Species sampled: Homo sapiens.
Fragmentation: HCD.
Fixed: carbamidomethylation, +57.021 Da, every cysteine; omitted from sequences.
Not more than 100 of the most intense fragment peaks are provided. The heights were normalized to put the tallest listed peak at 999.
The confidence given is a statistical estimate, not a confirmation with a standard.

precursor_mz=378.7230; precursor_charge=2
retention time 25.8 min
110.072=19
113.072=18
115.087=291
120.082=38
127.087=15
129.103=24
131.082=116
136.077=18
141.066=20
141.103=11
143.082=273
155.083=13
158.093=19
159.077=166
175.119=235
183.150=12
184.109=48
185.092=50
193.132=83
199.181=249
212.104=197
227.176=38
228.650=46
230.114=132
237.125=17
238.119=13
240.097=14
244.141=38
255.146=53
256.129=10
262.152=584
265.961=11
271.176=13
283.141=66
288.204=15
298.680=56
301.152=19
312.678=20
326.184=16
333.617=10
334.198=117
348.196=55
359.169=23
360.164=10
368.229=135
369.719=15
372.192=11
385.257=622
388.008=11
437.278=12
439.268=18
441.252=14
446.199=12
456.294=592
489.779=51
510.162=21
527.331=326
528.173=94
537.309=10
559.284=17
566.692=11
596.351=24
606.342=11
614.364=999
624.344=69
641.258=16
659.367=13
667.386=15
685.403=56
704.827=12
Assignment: AASAAPLR (leaning); AASAAPIR (doubtful)
Neutral mass: 755.431 Da
Assignments (top candidate): 614.36: y6; 385.26: y3; 456.29: y4; 527.33: y5; 115.09: a2; 143.08: b2; 175.12: y1; 212.10: b3-H2O; 159.08: internal-AS; 368.23: y3-NH3; 230.11: b3; 334.20: y7-H2O^2+; 131.08: internal-AS-CO; 283.14: b4-H2O; 298.68: y6-H2O^2+; 685.40: y7; 228.65: y4^2+; 596.35: y6-H2O; 141.07: internal-AS-H2O; 301.15: b4; 158.09: y1-NH3; 439.27: y4-NH3; 667.39: y7-H2O; 288.20: y2; 369.72: precursor-H2O^2+; 271.18: y2-NH3; 372.19: b5